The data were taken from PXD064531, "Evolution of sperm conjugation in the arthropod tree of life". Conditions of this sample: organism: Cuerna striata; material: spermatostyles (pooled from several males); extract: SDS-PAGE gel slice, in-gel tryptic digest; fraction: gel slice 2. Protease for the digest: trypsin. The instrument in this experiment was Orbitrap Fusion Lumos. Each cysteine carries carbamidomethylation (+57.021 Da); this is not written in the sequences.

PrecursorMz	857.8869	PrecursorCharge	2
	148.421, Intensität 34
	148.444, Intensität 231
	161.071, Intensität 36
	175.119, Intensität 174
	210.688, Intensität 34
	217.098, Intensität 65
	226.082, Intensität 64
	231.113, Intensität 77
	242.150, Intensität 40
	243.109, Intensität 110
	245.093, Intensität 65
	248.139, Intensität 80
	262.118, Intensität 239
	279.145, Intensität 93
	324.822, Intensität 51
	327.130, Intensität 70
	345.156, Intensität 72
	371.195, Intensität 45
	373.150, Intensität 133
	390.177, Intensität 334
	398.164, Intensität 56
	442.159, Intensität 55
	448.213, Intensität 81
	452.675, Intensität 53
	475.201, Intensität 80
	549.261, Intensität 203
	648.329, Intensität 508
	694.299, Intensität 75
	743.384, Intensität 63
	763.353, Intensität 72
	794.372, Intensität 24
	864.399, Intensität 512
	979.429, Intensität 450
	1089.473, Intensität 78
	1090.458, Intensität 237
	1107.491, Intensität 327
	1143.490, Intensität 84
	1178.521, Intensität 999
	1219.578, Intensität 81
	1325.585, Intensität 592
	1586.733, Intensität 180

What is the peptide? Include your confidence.
#1 FNQFAQDTDVTGSER, probability 0.99

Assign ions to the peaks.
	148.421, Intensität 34 [?]
	148.444, Intensität 231 [?]
	161.071, Intensität 36 [?]
	175.119, Intensität 174 [y1+]
	210.688, Intensität 34 [?]
	217.098, Intensität 65 [?]
	226.082, Intensität 64 [?]
	231.113, Intensität 77 [?]
	242.150, Intensität 40 [?]
	243.109, Intensität 110 [internal-NQ]
	245.093, Intensität 65 [b2-NH3+]
	248.139, Intensität 80 [?]
	262.118, Intensität 239 [b2+]
	279.145, Intensität 93 [?]
	324.822, Intensität 51 [?]
	327.130, Intensität 70 [?]
	345.156, Intensität 72 [?]
	371.195, Intensität 45 [?]
	373.150, Intensität 133 [b3-NH3+]
	390.177, Intensität 334 [b3+]
	398.164, Intensität 56 [?]
	442.159, Intensität 55 [?]
	448.213, Intensität 81 [y4+]
	452.675, Intensität 53 [?]
	475.201, Intensität 80 [?]
	549.261, Intensität 203 [y5+]
	648.329, Intensität 508 [y6+]
	694.299, Intensität 75 [?]
	743.384, Intensität 63 [?]
	763.353, Intensität 72 [y7+]
	794.372, Intensität 24 [?]
	864.399, Intensität 512 [y8+]
	979.429, Intensität 450 [y9+]
	1089.473, Intensität 78 [y10-H2O+]
	1090.458, Intensität 237 [y10-NH3+]
	1107.491, Intensität 327 [y10+]
	1143.490, Intensität 84 [?]
	1178.521, Intensität 999 [y11+]
	1219.578, Intensität 81 [?]
	1325.585, Intensität 592 [y12+]
	1586.733, Intensität 180 [?]

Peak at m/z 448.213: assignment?
That's y4+ at m/z 448.213, in other words the last 4 residues (GSER), charge 1+.

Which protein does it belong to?
Spectrin beta chain (g.37942, A0A1B6GX26, Cuerna arida), residues 197 to 211.